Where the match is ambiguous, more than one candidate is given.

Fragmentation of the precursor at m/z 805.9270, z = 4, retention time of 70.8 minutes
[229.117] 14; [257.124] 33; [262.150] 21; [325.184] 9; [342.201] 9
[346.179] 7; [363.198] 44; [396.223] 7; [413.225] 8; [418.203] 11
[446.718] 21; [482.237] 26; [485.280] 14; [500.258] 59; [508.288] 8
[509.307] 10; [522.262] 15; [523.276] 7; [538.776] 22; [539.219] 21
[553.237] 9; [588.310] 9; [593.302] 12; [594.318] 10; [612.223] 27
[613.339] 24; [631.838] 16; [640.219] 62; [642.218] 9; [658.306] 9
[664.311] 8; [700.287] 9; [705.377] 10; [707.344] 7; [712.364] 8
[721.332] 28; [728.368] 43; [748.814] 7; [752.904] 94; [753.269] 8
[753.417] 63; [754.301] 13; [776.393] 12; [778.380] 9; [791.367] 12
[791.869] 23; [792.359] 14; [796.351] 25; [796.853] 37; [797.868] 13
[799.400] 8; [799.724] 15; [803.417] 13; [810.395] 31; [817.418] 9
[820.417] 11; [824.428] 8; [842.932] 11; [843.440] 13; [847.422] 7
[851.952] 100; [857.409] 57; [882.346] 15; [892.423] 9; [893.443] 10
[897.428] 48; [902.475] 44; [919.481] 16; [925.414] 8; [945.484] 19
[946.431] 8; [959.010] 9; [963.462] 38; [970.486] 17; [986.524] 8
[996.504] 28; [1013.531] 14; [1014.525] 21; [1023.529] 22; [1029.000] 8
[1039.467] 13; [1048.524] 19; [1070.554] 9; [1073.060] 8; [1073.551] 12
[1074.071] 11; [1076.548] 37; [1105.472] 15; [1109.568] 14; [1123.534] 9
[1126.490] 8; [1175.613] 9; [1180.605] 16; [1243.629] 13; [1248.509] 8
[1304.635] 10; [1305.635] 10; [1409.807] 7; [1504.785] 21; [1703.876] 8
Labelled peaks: y3+ 413.225, y6+ 810.395, y7+ 897.428, y8+ 996.504, y9+ 1109.568, y10+ 1180.605, y14+ 1504.785, y14++ 752.904, y15++ 803.417, y16++ 851.952, y17++ 902.475, y18++ 959.010, y19++ 1023.529, y20++ 1073.060, y21+++ 753.417, b3+ 257.124, b6+ 522.262, b7+ 593.302, b9+ 778.380, b11+ 892.423, b12+ 963.462, b13+ 1076.548, b14+ 1175.613, b15+ 1304.635, y16-NH3++ 843.440, y19-H2O++ 1014.525, b12-NH3+ 946.431, PGGL internal 325.184, LVE internal 342.201, PGGLA internal 396.223, PAAGQG internal 482.237, PGGLAL internal 509.307, b15+ isotope 1305.635
Shortlist: {"QGAPPAAGQGGALVELTPTPGGLALVSPYHTHR": "95%"}
PTMs: none | Chemical formula: C143H226N42O43 | Calculated mass: 3219.6789 Da | Error: +0.0 ppm | Organism: Homo sapiens | Precursor neutral mass: 3219.679 Da | Order not shown by the fragments: Q1-A3, P4-A6, G8-Q9, P20-L23, P28-H30, T31-R33

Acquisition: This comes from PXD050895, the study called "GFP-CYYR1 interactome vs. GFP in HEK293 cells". Organism of origin: Homo sapiens. Experimental condition: strain: HEK293; material: cell lysate; extract: GFP-Trap affinity pull-down. Protein cleavage by trypsin. Data were collected with HCD fragmentation on Q Exactive HF-X.